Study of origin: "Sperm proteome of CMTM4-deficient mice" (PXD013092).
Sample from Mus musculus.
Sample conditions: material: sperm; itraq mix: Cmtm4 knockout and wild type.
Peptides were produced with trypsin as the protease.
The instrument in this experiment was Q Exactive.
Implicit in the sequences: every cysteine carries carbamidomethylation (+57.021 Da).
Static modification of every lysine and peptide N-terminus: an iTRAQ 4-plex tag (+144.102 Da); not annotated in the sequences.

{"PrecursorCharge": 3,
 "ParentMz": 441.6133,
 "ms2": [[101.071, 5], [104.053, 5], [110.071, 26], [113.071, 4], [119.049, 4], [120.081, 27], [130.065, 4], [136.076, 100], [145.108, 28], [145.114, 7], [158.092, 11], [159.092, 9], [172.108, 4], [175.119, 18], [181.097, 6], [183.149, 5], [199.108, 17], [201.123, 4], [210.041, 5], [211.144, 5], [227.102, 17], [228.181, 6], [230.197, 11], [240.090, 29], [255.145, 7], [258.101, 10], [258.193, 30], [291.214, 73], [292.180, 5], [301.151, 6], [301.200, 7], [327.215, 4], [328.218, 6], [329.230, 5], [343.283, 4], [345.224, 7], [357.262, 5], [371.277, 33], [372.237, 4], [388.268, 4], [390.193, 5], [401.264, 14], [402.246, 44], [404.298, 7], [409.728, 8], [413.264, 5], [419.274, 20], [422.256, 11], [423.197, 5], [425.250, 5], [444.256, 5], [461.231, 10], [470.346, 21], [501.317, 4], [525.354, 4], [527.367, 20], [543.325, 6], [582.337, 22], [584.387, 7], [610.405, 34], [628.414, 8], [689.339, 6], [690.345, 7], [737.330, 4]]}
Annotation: 101.071 -> Q immonium; 136.076 -> Y immonium; 145.108 -> tag ion; 230.197 -> a1+; 258.193 -> b1+; 291.214 -> y1+; 343.283 -> a2+; 371.277 -> b2+; 401.264 -> y2-H2O+; 402.246 -> y2-NH3+; 419.274 -> y2+; 470.346 -> b3+; 527.367 -> b4+; 582.337 -> y3+; 610.405 -> b5-H2O+; 628.414 -> b5+
Potential peptides:
1. LLVGTLYQK: 99%
PTMs: only the fixed ones
Calculated mass: 1321.8213 Da
Bonds covered: 8 of 8
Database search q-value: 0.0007
Protein match: Serum paraoxonase/arylesterase 2 (Pon2, Q62086)
Neutral mass: 1321.818 Da
Order not shown by the fragments: none